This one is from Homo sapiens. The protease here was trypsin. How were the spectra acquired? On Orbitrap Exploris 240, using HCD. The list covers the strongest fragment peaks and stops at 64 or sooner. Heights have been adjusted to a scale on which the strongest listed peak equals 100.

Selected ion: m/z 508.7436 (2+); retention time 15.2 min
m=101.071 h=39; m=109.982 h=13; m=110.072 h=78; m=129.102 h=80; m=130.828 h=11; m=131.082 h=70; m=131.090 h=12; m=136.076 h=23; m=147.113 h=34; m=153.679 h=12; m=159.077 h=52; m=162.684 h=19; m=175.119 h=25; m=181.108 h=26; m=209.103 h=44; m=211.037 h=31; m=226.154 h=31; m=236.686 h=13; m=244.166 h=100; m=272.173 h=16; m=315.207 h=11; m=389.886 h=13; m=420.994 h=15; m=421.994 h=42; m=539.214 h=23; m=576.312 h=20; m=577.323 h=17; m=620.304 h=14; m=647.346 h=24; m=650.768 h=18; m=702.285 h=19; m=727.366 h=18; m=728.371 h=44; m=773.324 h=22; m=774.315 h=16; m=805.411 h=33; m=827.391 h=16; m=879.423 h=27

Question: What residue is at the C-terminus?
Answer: It is lysine (K).

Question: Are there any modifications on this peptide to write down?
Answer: None.

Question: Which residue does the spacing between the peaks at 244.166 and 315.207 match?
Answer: The separation is 71.041, consistent with alanine (A) at residue mass 71.037.

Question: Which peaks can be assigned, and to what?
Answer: 244.17 -> y2; 129.10 -> y1-H2O; 110.07 -> Imm-H; 209.10 -> b2; 147.11 -> y1; 226.15 -> y2-H2O; 879.42 -> y8; 181.11 -> a2; 136.08 -> Imm-Y; 773.32 -> b7; 702.29 -> b6; 315.21 -> y3

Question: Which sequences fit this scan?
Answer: HANTDYAPK
Match confidence: high
Alternative assignments: -

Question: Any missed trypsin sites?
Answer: No missed sites.

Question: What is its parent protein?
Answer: S phase cyclin A-associated protein in the endoplasmic reticulum (SCAPER, Q9BY12), residues 776 to 784.